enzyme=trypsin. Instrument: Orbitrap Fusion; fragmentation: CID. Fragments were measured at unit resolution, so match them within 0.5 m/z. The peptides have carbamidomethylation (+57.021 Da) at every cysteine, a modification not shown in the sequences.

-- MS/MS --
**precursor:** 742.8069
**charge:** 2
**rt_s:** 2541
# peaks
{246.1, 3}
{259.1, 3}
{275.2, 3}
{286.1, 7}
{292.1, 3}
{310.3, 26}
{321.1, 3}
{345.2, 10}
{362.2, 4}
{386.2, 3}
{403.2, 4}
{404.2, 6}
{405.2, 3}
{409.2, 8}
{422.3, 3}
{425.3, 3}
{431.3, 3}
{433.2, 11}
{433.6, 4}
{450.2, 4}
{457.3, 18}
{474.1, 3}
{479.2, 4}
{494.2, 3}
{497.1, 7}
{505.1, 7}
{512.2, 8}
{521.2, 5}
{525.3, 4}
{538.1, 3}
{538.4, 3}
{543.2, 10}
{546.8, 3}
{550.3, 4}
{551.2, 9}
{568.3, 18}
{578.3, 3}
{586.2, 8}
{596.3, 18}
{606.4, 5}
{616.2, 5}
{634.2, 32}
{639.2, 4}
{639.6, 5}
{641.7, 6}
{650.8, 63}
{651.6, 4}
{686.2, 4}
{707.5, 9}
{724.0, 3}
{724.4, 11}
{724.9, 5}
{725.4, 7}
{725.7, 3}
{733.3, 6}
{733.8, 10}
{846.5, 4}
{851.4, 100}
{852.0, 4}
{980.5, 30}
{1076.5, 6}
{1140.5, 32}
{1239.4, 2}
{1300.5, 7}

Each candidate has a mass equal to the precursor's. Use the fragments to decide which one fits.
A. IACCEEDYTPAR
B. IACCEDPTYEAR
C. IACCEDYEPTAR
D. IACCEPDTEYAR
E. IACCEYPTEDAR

Final answer: D, IACCEPDTEYAR. b and y ions matched in the spectrum: 11 for A, 14 for B, 11 for C, 16 for D and 11 for E.

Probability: 99%
Peak assignments: 851.4 y7; 650.8 y10++; 1140.5 y9; 634.2 b5; 980.5 y8; 733.8 precursor-H2O++; 345.2 b3; 409.2 y3; 1300.5 y10; 505.1 b4; 1076.5 b9; 521.2 y4-NH3; 616.2 b5-H2O; 639.2 y5; 846.5 b7; 538.1 y4; 246.1 y2; 1239.4 b10